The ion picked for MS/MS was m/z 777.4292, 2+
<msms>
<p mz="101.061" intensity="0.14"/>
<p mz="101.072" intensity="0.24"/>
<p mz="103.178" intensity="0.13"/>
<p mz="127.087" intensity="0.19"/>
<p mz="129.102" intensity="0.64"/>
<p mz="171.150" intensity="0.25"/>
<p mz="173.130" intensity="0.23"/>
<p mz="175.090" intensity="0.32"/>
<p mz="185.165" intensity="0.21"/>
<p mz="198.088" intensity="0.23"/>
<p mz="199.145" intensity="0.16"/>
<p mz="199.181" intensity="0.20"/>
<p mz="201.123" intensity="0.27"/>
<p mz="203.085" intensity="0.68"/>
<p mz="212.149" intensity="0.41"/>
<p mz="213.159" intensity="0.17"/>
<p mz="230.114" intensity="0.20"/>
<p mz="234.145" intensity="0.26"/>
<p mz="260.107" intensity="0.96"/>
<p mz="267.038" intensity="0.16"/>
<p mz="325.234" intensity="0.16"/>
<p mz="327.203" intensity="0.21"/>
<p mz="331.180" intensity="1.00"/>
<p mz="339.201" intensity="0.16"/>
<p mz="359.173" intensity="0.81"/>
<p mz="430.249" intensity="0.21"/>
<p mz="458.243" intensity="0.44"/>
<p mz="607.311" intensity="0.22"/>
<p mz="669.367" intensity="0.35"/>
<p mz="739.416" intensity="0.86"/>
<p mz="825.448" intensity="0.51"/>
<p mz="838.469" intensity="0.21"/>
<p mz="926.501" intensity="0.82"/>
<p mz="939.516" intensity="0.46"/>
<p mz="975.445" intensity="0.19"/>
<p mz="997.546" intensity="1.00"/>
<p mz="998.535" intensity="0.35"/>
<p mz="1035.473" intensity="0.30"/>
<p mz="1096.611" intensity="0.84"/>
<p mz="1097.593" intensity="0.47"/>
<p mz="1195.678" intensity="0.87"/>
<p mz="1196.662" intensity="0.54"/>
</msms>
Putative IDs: {"AMGVVVATGVNTEIGK[+8.0142]": "99%"}
Modified residues: a heavy SILAC label on K16
Elemental formula: C60[13C]6H116N16[15N]2O22S
Share of listed intensity explained: 59%
Protein: Sarcoplasmic/endoplasmic reticulum calcium ATPase 2 (ATP2A2, P16615)
Protein positions: 219-234
Taxon: Homo sapiens
Residues whose order the peaks leave open: A1-M2, G9-V10, N11-E13, G15-K16
Interpreted peaks:
mz,ion
171.15,int. VV-CO
175.09,a2
199.15,int. VV
203.09,b2
212.15,y2
230.11,int. ATG
260.11,b3
325.23,y3
331.18,a4
359.17,b4
430.25,a5
458.24,b5
669.37,y6
825.45,y8
926.50,y9
997.55,y10
1096.61,y11
1195.68,y12

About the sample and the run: Sampled organism(s): Homo sapiens. Experimental condition: strain: MKN-45; material: cells; health: stomach cancer; fraction: fraction 7. Digested with trypsin. Spectra were recorded on Q Exactive using HCD fragmentation.